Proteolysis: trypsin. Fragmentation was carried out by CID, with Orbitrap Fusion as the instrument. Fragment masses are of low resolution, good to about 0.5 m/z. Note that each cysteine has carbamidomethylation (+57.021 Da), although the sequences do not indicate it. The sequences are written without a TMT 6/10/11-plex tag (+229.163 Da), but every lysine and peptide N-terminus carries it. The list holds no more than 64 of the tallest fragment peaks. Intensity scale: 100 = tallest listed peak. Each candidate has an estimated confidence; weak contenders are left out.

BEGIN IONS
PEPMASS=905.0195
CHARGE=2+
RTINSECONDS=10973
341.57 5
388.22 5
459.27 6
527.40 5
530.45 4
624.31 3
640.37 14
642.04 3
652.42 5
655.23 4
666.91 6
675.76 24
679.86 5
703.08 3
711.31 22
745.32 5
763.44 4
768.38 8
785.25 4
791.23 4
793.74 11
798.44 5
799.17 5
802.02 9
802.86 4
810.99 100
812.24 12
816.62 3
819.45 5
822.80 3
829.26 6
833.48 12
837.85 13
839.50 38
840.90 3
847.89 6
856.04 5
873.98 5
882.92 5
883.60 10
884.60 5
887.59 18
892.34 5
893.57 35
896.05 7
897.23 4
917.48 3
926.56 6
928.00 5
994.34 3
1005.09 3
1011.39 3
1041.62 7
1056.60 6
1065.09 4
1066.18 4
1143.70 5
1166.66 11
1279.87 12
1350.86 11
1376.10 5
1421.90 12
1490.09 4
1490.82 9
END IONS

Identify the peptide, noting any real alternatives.
AILQLDPADLAAQAGL [0.99]

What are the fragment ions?
388.22 y4; 459.27 y5; 527.40 b3; 530.45 y6; 883.60 b6; 884.60 b6 iso1; 896.05 prec-H2O²⁺; 926.56 y10; 1041.62 y11; 1166.66 b9; 1279.87 b10; 1350.86 b11; 1421.90 b12; 1490.82 y15-H2O

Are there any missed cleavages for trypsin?
No missed cleavages.

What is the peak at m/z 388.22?
Assignment for m/z 388.22: y4, i.e. the last 4 residues (QAGL), charge 1+.

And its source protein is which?
Signal recognition particle subunit SRP72 (PAPYR_2409, A0ABQ8UQB0), residues 475 to 490.

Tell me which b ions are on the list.
b3, b6, b9, b10, b11 and b12.